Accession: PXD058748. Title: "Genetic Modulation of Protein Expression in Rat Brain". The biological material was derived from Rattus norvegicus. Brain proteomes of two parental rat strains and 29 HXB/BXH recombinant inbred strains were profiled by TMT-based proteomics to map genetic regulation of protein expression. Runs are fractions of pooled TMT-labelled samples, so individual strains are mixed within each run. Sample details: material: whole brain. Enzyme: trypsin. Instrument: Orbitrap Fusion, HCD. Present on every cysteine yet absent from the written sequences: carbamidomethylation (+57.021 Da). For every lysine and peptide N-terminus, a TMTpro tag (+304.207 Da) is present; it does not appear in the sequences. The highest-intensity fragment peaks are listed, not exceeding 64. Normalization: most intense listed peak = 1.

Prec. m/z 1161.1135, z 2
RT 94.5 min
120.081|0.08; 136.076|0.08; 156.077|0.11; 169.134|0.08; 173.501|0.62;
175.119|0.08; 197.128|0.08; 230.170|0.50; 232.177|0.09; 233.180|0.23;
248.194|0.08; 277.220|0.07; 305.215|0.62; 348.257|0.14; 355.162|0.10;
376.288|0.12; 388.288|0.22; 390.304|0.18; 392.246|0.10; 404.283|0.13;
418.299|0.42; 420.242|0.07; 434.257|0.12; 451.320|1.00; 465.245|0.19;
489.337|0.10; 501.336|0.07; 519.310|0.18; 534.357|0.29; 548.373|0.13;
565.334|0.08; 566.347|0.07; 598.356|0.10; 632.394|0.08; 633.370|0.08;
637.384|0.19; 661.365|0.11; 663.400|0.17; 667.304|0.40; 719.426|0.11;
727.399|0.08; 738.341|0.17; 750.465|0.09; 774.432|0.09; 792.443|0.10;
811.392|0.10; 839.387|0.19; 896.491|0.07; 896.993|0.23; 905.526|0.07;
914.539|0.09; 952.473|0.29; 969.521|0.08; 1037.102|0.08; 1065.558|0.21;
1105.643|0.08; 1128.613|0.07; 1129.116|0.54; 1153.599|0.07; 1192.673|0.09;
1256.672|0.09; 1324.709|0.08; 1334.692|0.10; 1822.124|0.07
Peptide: CSDATLLSSLLEEM[Oxidation]K
Certainty: 99%
PTMs: oxidation on M14
Calculated monoisotopic mass: 2320.2151 Da
Explained intensity: 46%
Backbone bonds with an ion: 10 of 14
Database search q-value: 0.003
Organism: Rattus norvegicus
Order not shown by the fragments: S2-D3, S8-L10, L11-E12
Ions assigned: 305.215 [whole tag]; 451.320 [y1]; 465.245 [b1]; 534.357 [y2-CH4SO]; 598.356 [y2]; 663.400 [y3-CH4SO]; 667.304 [b3]; 727.399 [y3]; 738.341 [b4]; 792.443 [y11++]; 811.392 [a5]; 839.387 [b5]; 905.526 [y5-CH4SO]; 952.473 [b6]; 969.521 [y5]; 1065.558 [b7]; 1105.643 [y7-CH4SO]; 1129.116 [p-CH4SO++]; 1192.673 [y8-CH4SO]; 1256.672 [y8]; 1334.692 [b10-H2O]